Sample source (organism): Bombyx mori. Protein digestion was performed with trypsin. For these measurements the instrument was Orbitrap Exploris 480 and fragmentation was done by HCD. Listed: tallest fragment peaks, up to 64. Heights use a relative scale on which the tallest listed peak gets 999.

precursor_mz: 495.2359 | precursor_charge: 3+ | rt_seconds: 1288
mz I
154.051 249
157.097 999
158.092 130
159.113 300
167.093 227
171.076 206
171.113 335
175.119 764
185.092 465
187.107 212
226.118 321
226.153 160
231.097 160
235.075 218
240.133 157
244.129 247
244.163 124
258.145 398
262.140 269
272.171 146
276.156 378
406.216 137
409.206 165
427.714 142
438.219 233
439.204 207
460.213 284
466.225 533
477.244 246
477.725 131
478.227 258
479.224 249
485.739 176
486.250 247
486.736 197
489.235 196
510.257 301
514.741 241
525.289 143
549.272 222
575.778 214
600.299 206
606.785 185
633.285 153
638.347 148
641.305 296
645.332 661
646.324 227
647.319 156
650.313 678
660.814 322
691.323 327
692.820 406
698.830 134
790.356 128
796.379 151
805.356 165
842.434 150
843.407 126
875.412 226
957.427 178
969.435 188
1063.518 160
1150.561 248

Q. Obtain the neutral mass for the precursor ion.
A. That works out to 1482.686 Da: (m/z − 1.00728) × 3.

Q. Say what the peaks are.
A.
157.097 a2
185.092 b2
244.129 a3
262.140 y2
409.206 y3
427.714 y7(2+)
466.225 y12(3+)
489.235 prec-H2O(3+)
510.257 y4
549.272 y9(2+)
606.785 y10(2+)
638.347 y5
641.305 y11-H2O(2+)
650.313 y11(2+)
698.830 y12(2+)
957.427 b9-NH3
969.435 y8

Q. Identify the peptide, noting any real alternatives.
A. SPSDKDTDKTFDK
Confidence in the match: 0.99
Other candidates: none close